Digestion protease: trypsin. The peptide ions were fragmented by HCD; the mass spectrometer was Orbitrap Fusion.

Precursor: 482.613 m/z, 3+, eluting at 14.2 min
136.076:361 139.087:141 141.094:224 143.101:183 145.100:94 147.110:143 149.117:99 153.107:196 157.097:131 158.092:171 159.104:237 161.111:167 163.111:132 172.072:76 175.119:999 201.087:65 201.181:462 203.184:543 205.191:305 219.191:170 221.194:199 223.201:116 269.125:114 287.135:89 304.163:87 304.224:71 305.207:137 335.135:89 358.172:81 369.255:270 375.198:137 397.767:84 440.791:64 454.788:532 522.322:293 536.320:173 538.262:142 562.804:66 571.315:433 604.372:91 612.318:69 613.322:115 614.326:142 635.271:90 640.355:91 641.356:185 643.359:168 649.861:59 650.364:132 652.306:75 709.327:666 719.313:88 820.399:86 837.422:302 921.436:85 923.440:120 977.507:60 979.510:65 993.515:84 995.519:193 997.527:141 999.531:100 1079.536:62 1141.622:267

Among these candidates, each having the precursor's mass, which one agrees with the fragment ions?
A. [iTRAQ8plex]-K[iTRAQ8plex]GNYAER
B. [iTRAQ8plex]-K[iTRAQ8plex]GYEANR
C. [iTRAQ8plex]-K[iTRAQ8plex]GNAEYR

Answer: A

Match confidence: 0.99
Ion assignments: Imm-Y (136.08); y1-NH3 (158.09); y1 (175.12); y2-NH3 (287.14); y2 (304.16); int GNY (335.14); y3-NH3 (358.17); b1++ (369.26); y3 (375.20); b2++ (397.77); b3++ (454.79); b4++ (536.32); y4 (538.26); y5-NH3 (635.27); y5 (652.31); y6 (709.33)